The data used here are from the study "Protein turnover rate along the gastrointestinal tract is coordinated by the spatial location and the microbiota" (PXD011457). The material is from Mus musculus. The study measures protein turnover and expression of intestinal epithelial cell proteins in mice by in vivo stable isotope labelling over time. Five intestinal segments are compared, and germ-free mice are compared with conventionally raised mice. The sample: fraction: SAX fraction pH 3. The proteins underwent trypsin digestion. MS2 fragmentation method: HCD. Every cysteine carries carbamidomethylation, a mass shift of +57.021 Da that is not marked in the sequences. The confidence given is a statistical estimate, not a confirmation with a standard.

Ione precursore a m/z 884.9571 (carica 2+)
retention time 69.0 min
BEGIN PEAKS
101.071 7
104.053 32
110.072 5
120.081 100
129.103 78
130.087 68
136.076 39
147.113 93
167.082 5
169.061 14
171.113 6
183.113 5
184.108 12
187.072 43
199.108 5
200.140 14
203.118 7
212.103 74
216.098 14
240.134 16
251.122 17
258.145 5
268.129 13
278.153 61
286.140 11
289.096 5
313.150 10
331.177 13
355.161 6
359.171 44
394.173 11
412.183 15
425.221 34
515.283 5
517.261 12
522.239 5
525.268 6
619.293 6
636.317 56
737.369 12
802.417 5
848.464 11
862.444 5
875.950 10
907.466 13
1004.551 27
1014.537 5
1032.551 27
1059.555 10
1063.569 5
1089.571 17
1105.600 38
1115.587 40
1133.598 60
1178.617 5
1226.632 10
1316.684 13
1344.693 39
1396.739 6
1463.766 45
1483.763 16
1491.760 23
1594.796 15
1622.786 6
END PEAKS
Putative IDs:
* EGVSGLYRGITPNFMK 0.99
PTMs: none
Error: +1.0 ppm
Bonds covered: 11 of 15
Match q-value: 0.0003
Protein: Mitochondrial adenyl nucleotide antiporter SLC25A24 (Slc25a24, Q8BMD8)
Taxon: Mus musculus
Neutral mass: 1767.900 Da
Ion assignments: 147.113 [y1] | 278.153 [y2] | 425.221 [y3] | 636.317 [y5] | 737.369 [y6] | 907.466 [y8] | 1063.569 [y9] | 1226.632 [y10] | 1396.739 [y12] | 1483.763 [y13] | 187.072 [b2] | 286.140 [b3] | 862.444 [b8] | 1032.551 [b10] | 1133.598 [b11] | 1344.693 [b13] | 1491.760 [b14] | 1622.786 [b15] | 129.103 [y1-H2O] | 130.087 [y1-NH3] | 522.239 [y4-NH3] | 619.293 [y5-NH3] | 169.061 [b2-H2O] | 268.129 [b3-H2O] | 355.161 [b4-H2O] | 412.183 [b5-H2O] | 525.268 [b6-H2O] | 1014.537 [b10-H2O] | 1115.587 [b11-H2O] | 258.145 [a3] | 1004.551 [a10] | 1105.600 [a11] | 1463.766 [a14] | 1594.796 [a15] | 875.950 [precursor-H2O 2+] | 171.113 [int. GL] | 184.108 [int. PN-CO] | 199.108 [int. TP] | 212.103 [int. PN] | 313.150 [int. TPN] | 359.171 [int. PNF] | 104.053 [imm. M] | 120.081 [imm. F] | 136.076 [imm. Y]